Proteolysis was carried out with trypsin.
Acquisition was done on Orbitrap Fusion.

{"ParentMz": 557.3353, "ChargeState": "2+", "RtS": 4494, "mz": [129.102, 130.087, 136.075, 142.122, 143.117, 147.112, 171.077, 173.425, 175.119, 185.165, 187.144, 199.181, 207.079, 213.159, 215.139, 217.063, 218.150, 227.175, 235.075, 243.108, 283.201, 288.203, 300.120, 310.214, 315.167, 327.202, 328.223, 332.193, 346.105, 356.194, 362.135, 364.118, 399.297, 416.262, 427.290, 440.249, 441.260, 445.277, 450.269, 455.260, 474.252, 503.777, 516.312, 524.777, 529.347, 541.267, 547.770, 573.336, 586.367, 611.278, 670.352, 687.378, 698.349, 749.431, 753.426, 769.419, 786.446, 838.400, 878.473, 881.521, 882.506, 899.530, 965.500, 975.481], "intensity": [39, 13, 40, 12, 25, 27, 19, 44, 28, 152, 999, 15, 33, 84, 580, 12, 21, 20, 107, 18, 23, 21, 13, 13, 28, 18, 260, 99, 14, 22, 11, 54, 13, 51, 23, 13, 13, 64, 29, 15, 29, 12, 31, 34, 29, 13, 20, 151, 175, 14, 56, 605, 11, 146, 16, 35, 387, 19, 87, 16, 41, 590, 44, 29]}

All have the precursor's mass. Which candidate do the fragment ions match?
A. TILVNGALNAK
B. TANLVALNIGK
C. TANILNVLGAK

A, which is TILVNGALNAK. Matched b and y ion counts: 13 for A, 1 for B and 2 for C.

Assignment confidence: 0.99
Annotated peaks: 147.112 = y1, 218.150 = y2, 332.193 = y3, 445.277 = y4, 516.312 = y5, 573.336 = y6, 687.378 = y7, 786.446 = y8, 899.530 = y9, 450.269 = y9++, 215.139 = b2, 328.223 = b3, 427.290 = b4, 129.102 = y1-H2O, 130.087 = y1-NH3, 315.167 = y3-NH3, 670.352 = y7-NH3, 769.419 = y8-NH3, 882.506 = y9-NH3, 310.214 = b3-H2O, 187.144 = a2, 399.297 = a4, 185.165 = int(LV-CO), 199.181 = int(IL-CO), 213.159 = int(LV), 227.175 = int(IL), 243.108 = int(NGA), 327.202 = int(LVN), 356.194 = int(NGAL)